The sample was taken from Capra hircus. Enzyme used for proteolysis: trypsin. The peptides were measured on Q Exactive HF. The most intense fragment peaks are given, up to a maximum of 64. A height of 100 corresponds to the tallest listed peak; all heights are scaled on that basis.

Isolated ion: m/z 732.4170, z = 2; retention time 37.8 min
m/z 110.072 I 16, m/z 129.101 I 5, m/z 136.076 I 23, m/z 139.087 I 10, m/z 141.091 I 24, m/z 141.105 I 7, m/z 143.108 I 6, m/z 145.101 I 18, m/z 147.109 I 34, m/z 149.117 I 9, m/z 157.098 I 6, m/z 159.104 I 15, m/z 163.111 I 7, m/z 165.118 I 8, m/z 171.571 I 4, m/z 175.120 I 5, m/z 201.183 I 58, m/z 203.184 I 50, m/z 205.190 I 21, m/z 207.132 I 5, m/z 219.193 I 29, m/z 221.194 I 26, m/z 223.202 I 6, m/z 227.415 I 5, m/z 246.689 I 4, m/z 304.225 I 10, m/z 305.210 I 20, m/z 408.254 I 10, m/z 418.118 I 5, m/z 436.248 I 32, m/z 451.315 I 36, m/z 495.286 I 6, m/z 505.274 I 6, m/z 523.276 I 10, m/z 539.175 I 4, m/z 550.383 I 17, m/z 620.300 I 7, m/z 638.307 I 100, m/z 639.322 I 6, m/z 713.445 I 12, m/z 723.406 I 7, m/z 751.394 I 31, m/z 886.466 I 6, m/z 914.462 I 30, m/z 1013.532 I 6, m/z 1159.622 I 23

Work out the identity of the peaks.
136.076 (imm(Y)), 305.210 (cleaved tag), 408.254 (a1), 436.248 (b1), 451.315 (y1), 495.286 (a2), 505.274 (b2-H2O), 523.276 (b2), 550.383 (y2), 620.300 (b3-H2O), 638.307 (b3), 713.445 (y3), 723.406 (precursor-H2O 2+), 751.394 (b4), 914.462 (b5), 1013.532 (b6)

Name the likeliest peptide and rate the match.
1. [iTRAQ8plex]-MSDIYVK[iTRAQ8plex] 0.99

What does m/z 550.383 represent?
At m/z 550.383 the ion is y2, which denotes the last 2 residues (VK), charge 1+.

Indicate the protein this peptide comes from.
Dysferlin (A0A8C2S3A3), residues 1876 to 1882; the same sequence is also encoded elsewhere (other genes: 12).

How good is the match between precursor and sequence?
The m/z calculates to 732.4230, so the error is -8.2 ppm.